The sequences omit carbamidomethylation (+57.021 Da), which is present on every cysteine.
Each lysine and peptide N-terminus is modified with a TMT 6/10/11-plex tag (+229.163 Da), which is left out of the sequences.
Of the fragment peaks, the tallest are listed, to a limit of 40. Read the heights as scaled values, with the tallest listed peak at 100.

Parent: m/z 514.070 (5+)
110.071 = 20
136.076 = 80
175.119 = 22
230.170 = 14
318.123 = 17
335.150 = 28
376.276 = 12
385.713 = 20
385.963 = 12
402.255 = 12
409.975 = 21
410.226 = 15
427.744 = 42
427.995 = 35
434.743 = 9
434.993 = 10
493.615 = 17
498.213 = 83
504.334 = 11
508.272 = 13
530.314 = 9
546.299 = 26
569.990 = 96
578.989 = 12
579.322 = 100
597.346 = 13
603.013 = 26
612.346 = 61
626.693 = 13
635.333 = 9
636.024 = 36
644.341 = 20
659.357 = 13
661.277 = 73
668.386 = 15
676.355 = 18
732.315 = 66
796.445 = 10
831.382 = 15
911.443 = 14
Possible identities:
- TAQEHDKRDPVVAYYCR - 99%
Modified residues: only the fixed ones
Matched intensity: 61%
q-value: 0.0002
Protein match: Vacuolar protein sorting-associated protein VTA1 homolog (VTA1, Q9NP79)
Residues: 23-39
Measured neutral mass: 2565.314 Da
Order taken from the database: T1-A2, H5-D6, K7-P10
Fragment ions: H immonium = 110.07, Y immonium = 136.08, y1 = 175.12, tag ion = 230.17, y2-NH3 = 318.12, y2 = 335.15, b2 = 402.26, y3 = 498.21, b3 = 530.31, b10+++ = 546.30, b11+++ = 579.32, b12+++ = 612.35, b13+++ = 636.02, b4 = 659.36, y4 = 661.28, y5 = 732.32, y6 = 831.38, b6 = 911.44

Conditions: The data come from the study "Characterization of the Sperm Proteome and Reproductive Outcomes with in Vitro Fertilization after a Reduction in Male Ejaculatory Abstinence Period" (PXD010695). Biological source: Homo sapiens. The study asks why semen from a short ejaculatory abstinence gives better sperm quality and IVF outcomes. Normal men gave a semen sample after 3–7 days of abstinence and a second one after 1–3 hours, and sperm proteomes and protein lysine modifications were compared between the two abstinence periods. The sample: material: sperm from semen; clinical group: normal. Proteins were subjected to digestion with trypsin. The fragmentation method was HCD, and the measurements were made on Orbitrap Fusion.